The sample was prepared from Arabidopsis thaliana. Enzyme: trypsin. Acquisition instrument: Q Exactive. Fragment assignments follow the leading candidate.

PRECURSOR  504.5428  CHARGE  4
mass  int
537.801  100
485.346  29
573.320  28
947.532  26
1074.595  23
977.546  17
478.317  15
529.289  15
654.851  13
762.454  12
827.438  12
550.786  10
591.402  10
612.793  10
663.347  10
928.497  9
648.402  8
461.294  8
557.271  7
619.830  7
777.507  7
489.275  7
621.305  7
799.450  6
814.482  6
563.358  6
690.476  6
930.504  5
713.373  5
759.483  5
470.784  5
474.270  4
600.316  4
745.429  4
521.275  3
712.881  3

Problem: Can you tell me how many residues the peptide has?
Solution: A total of 17 residues.

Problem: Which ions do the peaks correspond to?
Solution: 461.29 is b(4)-NH3; 470.78 is b(8) 2+; 474.27 is y(8) 2+; 478.32 is b(4); 485.35 is y(4); 591.40 is b(5); 619.83 is y(10) 2+; 648.40 is y(5); 663.35 is y(11) 2+; 690.48 is b(6); 712.88 is y(12) 2+; 745.43 is y(6)-NH3; 759.48 is b(7)-H2O; 762.45 is y(6); 777.51 is b(7); 930.50 is y(8)-NH3; 947.53 is y(8)

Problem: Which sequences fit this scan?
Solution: KLHVIVSYQGQNYPIKK, probability 99%

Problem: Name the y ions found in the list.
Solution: y4, y5, y6, y8, y10, y11 and y12.

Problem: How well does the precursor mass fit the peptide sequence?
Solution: The mass error is +2.8 ppm, as the calculated m/z is 504.5414.

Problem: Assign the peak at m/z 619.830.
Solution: Identity of m/z 619.830: y(10) 2+ - the last 10 residues (YQGQNYPIKK), charge 2+.